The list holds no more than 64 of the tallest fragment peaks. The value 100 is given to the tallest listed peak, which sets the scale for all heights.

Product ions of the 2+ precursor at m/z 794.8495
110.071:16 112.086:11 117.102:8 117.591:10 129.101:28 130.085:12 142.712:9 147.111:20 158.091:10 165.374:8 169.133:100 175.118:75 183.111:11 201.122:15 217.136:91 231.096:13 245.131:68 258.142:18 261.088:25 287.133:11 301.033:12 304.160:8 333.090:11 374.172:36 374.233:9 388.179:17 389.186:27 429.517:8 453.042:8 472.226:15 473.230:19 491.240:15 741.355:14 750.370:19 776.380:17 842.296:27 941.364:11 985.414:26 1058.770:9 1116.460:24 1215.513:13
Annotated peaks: y1 (147.111); y3 (374.233); y6 (741.355); y9 (1116.460); y10 (1215.513); b2 (245.131); b3 (374.172); b8 (985.414); y1-18 (129.101); y1-17 (130.085); y2-17 (258.142); a2 (217.136); Imm-H (110.071)
Top candidate: LMEVMDEHDDVQK, probability 0.99
Modified residues: none
Elemental formula: C65H105N17O25S2
Calculated monoisotopic mass: 1587.6909 Da
Error: -4.1 ppm
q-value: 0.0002
Source protein: Probable transcriptional regulatory protein NITMOv2_0348 (NITMOv2_0348, A0A0K2G732)
Location: 219-231
Organism: Nitrospira moscoviensis
Stretches of unproven order: L1-M2, M5-E7, V11-Q12

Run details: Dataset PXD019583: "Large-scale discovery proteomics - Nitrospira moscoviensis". Sample from Nitrospira moscoviensis. Conditions of this sample: run type: fraction series; strain: M-1; genome: NZ_CP011801.1; material: cells; medium: NOB mineral salts medium with nitrite; setting: membrane bioreactor, steady state; extract: soluble protein fraction, high pH reversed-phase fractionated; fraction: high pH fraction 2. Protein digestion was performed with trypsin. Tandem mass spectra were obtained on Q Exactive.